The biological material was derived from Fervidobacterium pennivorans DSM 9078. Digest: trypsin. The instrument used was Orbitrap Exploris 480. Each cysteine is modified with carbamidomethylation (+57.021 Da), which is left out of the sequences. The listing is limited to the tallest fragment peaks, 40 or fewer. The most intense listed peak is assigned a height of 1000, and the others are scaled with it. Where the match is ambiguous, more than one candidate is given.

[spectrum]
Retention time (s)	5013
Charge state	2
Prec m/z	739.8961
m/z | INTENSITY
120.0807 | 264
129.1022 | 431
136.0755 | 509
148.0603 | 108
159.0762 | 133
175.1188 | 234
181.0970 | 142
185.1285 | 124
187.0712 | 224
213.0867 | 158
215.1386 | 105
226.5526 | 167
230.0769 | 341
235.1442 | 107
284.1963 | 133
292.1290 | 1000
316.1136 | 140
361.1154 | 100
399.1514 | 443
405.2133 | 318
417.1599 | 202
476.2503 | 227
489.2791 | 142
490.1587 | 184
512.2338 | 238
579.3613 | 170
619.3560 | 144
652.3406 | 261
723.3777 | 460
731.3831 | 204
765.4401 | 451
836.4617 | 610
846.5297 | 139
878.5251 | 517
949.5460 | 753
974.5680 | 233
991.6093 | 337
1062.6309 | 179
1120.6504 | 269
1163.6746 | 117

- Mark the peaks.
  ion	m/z
immonium Y	136.0755
a2	159.0762
y1	175.1188
internal IA	185.1285
b2	187.0712
internal TI	215.1386
internal AYG	292.1290
b3	316.1136
b4-H2O	399.1514
internal IAYG	405.2133
b4	417.1599
y5	489.2791
b5-H2O	512.2338
y6	652.3406
y7	723.3777
precursor-NH3++	731.3831
y8	836.4617
y9	949.5460
y10	1062.6309
y11	1163.6746

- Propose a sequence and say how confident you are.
  DAETIIIAYGSVAR
ID confidence: high, 99%

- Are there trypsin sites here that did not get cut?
  No.

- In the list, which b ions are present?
  b2, b3 and b4.

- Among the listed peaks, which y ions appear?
  y1, y5, y6, y7, y8, y9, y10 and y11.